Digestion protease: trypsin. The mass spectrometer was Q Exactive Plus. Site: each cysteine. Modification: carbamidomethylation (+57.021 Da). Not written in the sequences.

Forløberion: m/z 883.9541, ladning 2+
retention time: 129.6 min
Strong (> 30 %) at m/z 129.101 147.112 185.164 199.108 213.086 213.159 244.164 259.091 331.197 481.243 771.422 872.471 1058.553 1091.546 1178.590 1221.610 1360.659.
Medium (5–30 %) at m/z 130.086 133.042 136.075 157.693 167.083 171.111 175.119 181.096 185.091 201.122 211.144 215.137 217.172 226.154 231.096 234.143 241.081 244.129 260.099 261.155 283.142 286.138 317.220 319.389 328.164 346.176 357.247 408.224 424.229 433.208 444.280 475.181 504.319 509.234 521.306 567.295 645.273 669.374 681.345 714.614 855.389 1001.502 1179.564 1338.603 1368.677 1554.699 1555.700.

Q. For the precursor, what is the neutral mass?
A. That works out to 1765.894 Da: (m/z − 1.00728) × 2.

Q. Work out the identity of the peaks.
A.
129.10  y1-18
130.09  y1-17
136.08  Y immonium
147.11  y1
201.12  b2
234.14  y2
286.14  int(SPT)
328.16  int(PTF-18)
331.20  y3
346.18  int(PTF)
433.21  int(SPTF)
444.28  y4
509.23  int(PTFY)
771.42  y7
872.47  y8
1058.55  y9
1221.61  y10
1368.68  y11

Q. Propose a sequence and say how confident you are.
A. LSPTFYWTPETLPSK (almost certain)

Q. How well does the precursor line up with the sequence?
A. The mass error is +0.5 ppm, as the calculated m/z is 883.9536.